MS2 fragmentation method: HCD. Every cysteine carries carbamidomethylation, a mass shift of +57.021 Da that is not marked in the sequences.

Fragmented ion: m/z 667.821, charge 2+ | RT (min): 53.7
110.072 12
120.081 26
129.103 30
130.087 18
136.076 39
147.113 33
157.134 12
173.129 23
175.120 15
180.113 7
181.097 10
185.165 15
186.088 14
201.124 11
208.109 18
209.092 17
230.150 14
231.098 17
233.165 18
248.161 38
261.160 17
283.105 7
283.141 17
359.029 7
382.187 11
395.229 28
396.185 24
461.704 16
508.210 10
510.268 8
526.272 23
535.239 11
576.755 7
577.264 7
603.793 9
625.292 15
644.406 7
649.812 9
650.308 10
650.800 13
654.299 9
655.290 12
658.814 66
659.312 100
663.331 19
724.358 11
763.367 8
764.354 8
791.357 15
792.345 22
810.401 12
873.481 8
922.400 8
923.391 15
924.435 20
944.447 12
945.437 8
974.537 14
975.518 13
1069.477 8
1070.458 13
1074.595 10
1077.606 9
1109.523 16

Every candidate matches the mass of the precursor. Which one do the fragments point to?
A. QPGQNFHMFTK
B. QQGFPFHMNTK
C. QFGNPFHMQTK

Option A: QPGQNFHMFTK.

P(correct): 99%
Assigned peaks:
- 147.11: y1
- 248.16: y2
- 395.23: y3
- 526.27: y4
- 663.33: y5
- 810.40: y6
- 924.44: y7
- 1109.52: y9
- 603.79: y10 2+
- 283.14: b3
- 129.10: y1-H2O
- 130.09: y1-NH3
- 230.15: y2-H2O
- 208.11: b2-H2O
- 209.09: b2-NH3
- 654.30: b6-H2O
- 655.29: b6-NH3
- 791.36: b7-H2O
- 792.35: b7-NH3
- 396.19: b7-H2O 2+
- 922.40: b8-H2O
- 923.39: b8-NH3
- 461.70: b8-H2O 2+
- 1069.48: b9-H2O
- 1070.46: b9-NH3
- 535.24: b9-H2O 2+
- 658.81: p-H2O 2+
- 659.31: p-NH3 2+
- 186.09: internal-GQ
- 110.07: imm(H)
- 120.08: imm(F)